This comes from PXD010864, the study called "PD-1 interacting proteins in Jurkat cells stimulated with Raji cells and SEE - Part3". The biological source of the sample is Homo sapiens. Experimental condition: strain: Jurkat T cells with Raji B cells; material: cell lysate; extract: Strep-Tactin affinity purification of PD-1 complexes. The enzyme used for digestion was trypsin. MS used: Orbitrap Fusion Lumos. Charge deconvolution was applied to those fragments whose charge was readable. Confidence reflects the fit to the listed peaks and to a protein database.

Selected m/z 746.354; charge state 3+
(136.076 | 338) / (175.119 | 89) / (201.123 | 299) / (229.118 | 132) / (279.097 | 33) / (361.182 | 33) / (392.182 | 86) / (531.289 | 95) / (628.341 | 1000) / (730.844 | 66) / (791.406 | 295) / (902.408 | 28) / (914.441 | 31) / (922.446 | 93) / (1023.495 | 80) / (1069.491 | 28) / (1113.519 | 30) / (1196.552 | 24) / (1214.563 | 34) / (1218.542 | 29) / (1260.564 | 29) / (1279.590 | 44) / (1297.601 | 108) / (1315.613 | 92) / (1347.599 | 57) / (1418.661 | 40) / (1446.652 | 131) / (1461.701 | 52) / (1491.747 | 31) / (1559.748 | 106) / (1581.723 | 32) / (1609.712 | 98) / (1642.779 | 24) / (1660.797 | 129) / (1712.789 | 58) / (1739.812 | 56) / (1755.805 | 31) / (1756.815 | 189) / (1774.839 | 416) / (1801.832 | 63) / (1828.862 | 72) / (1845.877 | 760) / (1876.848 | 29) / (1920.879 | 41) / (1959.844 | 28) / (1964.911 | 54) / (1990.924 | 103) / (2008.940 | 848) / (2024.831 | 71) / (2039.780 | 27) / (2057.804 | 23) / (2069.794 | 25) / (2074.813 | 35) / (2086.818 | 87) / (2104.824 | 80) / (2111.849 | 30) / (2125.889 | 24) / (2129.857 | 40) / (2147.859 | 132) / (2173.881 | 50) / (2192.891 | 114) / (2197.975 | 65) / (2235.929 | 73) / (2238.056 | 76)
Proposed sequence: unassigned